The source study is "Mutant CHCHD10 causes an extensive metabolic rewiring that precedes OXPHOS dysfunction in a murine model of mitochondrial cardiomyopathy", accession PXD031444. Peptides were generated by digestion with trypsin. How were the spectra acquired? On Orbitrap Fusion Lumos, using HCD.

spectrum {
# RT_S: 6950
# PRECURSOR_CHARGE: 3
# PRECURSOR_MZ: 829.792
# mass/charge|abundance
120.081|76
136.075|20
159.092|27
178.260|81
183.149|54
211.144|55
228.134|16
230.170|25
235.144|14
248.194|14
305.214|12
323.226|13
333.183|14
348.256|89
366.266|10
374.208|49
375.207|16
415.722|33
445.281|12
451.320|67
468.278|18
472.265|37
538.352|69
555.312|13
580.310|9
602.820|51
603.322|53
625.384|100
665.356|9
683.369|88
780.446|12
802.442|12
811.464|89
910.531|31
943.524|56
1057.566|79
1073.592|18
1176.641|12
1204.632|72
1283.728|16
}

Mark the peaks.
625.384 y3; 811.464 y4; 683.369 b3; 1057.566 b6; 120.081 imm. F; 1204.632 b7; 538.352 y2; 451.320 y1; 943.524 b5; 211.144 int. PI; 183.149 int. PI-28; 374.208 int. PIY; 910.531 y5; 159.092 imm. W; 136.075 imm. Y; 468.278 b1; 1073.592 y6; 228.134 int. IN; 1283.728 y8; 555.312 b2; 1176.641 a7; 305.214 intact tag; 665.356 b3-18

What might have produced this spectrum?
(tmtpro)-YSQFINFPIYVWSSK(tmtpro)
Est. probability: 99%

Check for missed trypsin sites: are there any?
Zero missed sites.

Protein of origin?
Endoplasmin (Hsp90b1, P08113), residues 271 to 285.

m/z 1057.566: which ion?
Ion b6 is the peak at m/z 1057.566: the first 6 residues (YSQFIN), charge 1+.